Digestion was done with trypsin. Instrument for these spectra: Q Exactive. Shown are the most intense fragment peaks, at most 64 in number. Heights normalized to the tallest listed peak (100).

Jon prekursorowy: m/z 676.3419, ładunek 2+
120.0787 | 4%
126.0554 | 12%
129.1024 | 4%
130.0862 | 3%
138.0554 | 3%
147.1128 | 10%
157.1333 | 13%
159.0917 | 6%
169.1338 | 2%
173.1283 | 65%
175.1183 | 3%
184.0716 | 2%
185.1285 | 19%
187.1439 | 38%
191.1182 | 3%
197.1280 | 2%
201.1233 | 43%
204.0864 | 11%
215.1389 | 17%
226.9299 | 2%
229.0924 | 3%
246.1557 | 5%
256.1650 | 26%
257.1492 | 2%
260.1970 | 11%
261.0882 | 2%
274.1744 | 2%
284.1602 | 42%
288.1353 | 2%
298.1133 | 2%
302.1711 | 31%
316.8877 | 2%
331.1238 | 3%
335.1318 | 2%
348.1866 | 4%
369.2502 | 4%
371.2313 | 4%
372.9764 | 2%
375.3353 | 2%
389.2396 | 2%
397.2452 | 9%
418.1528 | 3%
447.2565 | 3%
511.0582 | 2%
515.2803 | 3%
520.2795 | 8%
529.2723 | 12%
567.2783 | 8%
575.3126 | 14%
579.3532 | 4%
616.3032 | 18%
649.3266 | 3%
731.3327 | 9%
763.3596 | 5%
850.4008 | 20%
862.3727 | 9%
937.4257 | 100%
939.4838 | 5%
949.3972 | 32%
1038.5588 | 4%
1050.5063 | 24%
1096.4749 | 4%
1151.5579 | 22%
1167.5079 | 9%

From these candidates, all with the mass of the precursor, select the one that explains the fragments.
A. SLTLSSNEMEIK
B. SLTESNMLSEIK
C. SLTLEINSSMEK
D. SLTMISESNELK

Option A: SLTLSSNEMEIK.

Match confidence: 99%
Assigned peaks: 129.10 -> y1-H2O | 130.09 -> y1-NH3 | 147.11 -> y1 | 173.13 -> a2 | 187.14 -> int LT-CO | 197.13 -> int LT-H2O | 201.12 -> b2 | 215.14 -> int LT | 260.20 -> y2 | 261.09 -> int EM | 274.17 -> a3 | 284.16 -> b3-H2O | 302.17 -> b3 | 331.12 -> int SNE | 371.23 -> y3-H2O | 389.24 -> y3 | 397.25 -> b4-H2O | 520.28 -> y4 | 567.28 -> y10-H2O 2+ | 649.33 -> y5 | 763.36 -> y6 | 850.40 -> y7 | 937.43 -> y8 | 1050.51 -> y9 | 1151.56 -> y10
Probably co-isolated: AIAFSMDSPGEAR (2+), giving 175.12 -> y1 | 185.13 -> b2 | 246.16 -> y2 | 256.17 -> b3 | 529.27 -> y5 | 616.30 -> y6 | 731.33 -> y7 | 862.37 -> y8 | 1096.47 -> y10 | 1167.51 -> y11